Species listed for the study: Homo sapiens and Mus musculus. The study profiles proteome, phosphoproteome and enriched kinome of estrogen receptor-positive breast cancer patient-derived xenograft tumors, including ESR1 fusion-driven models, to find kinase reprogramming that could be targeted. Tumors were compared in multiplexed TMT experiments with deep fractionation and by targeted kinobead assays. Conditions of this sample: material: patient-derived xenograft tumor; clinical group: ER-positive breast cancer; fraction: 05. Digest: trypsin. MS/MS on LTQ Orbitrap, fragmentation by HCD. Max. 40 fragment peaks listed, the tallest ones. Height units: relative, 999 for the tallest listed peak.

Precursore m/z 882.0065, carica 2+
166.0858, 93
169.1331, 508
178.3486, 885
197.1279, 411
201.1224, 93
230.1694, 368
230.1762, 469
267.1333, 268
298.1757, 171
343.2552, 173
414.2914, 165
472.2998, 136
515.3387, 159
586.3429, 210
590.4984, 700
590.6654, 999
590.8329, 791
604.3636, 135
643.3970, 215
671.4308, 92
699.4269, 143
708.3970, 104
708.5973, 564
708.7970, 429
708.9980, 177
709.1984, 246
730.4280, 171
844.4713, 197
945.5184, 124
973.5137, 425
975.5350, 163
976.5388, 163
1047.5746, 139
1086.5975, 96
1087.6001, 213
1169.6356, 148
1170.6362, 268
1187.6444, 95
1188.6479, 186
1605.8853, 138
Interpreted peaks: 604.3636 y3 +NNK[TMT6plex] | 343.2552 b1 +[TMT6plex]-L | 472.2998 b2 +E | 586.3429 b3 +N | 699.4269 b4 +L | 975.5350 b6 +FE | 1047.5746 y7-NH3 | 671.4308 a4 | 230.1694 tag ion | 976.5388 b6 iso1
Plausible peptides:
#1 [TMT6plex]-LENLFEALNNK[TMT6plex] (prob. 90%)
Monoisotopic mass: 1762.0031 Da
Mass error: -2.6 ppm
Explained intensity: 15%
From protein: Caspase-14 (CASP14, P31944)
Location: 105-115
Organism: Homo sapiens
Neutral mass: 1761.998 Da
Order taken from the database: F5-E6, A7-L8, N9-K11